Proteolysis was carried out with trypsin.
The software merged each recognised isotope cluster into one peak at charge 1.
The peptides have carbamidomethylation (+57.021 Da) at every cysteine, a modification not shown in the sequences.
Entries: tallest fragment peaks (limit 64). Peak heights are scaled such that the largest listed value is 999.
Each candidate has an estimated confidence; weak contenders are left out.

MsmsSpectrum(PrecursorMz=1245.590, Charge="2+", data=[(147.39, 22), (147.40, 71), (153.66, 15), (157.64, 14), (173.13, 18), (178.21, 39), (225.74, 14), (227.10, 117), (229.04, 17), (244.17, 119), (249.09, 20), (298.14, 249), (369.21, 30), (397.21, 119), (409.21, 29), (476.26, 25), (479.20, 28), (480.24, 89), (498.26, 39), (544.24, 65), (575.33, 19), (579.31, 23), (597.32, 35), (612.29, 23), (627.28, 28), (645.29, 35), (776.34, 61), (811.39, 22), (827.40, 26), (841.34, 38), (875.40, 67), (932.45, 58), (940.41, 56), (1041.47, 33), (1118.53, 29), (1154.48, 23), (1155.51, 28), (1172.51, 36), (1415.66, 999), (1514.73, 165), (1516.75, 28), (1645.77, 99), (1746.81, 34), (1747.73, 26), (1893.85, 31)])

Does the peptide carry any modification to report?
Yes, report oxidation on M7.

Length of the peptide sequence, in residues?
Its length is 22 residues.

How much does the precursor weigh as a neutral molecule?
Subtract 1.00728 from the m/z and multiply the result by 2: 2489.165 Da.

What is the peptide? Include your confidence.
SLPEAVM(ox)TMVPEAWQNDVTMPK - confident, 98%

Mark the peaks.
y12 = 1415.66, int PEA = 298.14, y13 = 1514.73, int PEAV = 397.21, y2 = 244.17, int PE = 227.10, y14 = 1645.77, b5-H2O = 480.24, int PEAVM(ox) = 544.24, y8 = 932.45, b5 = 498.26, b6 = 597.32, int PEAVM(ox)T = 645.29, y15 = 1746.81, y16 = 1893.85, b4-H2O = 409.21, y9 = 1118.53, int VM(ox)TM = 479.20, b8-H2O = 827.40, y4 = 476.26, b6-H2O = 579.31, int M(ox)T = 249.09, y5 = 575.33, a2 = 173.13